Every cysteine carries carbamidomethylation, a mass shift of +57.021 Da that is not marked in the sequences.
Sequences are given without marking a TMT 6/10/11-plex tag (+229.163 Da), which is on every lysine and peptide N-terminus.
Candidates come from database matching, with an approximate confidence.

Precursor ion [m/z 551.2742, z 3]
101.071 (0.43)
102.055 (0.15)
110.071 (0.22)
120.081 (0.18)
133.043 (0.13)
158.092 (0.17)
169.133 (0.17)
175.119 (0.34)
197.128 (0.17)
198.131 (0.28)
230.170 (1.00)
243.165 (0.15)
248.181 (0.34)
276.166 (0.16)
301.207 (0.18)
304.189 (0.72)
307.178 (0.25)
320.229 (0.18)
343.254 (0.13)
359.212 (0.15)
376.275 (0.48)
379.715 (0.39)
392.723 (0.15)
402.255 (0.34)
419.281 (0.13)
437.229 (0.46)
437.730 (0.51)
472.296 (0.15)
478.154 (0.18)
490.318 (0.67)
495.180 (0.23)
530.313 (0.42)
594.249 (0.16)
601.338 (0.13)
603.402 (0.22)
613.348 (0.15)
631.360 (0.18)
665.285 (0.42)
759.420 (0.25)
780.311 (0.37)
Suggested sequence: ATQTQIDAVCCR (confident)
Mods: only the fixed ones; Theoretical neutral mass: 1650.8021 Da; Error: -0.8 ppm; Bonds covered: 10 of 11; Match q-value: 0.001
Ions assigned:
| m/z | ion |
|---|---|
| 101.071 | imm(Q) |
| 133.043 | imm(C(cam)) |
| 158.092 | y1-NH3 |
| 175.119 | y1 |
| 230.170 | whole tag |
| 301.207 | b1 |
| 402.255 | b2 |
| 478.154 | y3-NH3 |
| 495.180 | y3 |
| 530.313 | b3 |
| 594.249 | y4 |
| 613.348 | b4-H2O |
| 631.360 | b4 |
| 665.285 | y5 |
| 759.420 | b5 |
| 780.311 | y6 |

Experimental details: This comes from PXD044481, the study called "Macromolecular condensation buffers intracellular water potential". The sample was sourced from Mus musculus. The sample: material: primary lung fibroblasts; tmt channels: control, hypoosmotic, hyperosmotic, low temperature, high temperature (duplicates) mixed in one run. Digestion protease: trypsin. Spectra from Q Exactive, fragmentation method HCD.